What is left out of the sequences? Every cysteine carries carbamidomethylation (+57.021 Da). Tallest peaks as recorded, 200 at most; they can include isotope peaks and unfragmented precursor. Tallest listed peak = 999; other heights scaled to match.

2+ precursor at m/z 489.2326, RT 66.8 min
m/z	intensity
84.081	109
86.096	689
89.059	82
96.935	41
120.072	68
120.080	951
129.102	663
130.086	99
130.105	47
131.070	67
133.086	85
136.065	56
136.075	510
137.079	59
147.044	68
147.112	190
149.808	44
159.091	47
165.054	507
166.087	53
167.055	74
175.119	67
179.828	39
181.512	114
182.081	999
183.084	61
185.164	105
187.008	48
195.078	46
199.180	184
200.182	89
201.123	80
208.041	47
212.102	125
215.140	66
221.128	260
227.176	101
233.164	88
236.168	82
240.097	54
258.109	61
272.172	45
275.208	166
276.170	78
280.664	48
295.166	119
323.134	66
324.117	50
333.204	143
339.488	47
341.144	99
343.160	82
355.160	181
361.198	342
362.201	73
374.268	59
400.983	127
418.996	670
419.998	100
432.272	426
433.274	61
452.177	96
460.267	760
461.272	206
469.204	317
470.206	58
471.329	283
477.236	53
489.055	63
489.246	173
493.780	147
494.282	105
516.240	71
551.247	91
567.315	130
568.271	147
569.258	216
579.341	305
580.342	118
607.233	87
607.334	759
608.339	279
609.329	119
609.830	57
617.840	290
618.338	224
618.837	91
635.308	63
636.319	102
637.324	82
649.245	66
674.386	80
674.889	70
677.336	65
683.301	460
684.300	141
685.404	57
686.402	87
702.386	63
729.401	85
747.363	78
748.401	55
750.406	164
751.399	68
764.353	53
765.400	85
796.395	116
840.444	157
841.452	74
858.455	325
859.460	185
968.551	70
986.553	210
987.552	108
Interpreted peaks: y_1 +Y at 182.081, y_2 +L at 295.166, b_2 +NP at 212.102, b_3 +E at 341.144, b_4 +Q at 469.204, b_5 +V at 568.271, b_6 +D at 683.301, b_7 +L at 796.395, b_2-NH3 at 195.078, b_3-H2O at 323.134, b_3-NH3 at 324.117, b_4-NH3 at 452.177, b_5-NH3 at 551.247, internal QVD at 343.160, internal PEQ at 355.160, internal PEQVD at 569.258, L/I immonium at 86.096, Y immonium at 136.075, Y immonium isotope at 137.079, y_1 isotope at 183.084, b_4 isotope at 470.206, b_6 isotope at 684.300
Putative peptide: NPEQVDLY
Reliability: 0.99
Not ruled out: none close
Error: +0.5 ppm
Explained intensity: 25%
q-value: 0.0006
Organism: Homo sapiens
Precursor neutral mass: 976.451 Da
Residues whose order the peaks leave open: N1-P2

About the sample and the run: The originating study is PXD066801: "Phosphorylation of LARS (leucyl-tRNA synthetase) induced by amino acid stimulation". In terms of species, the sample is from Homo sapiens. Conditions of this sample: strain: HEK293T; material: cells; genotype: overexpression of FLAG-tagged LARS; extract: anti-FLAG affinity purification, in-gel digest of LARS band. The enzyme used for digestion was trypsin. These spectra were measured on Orbitrap Eclipse.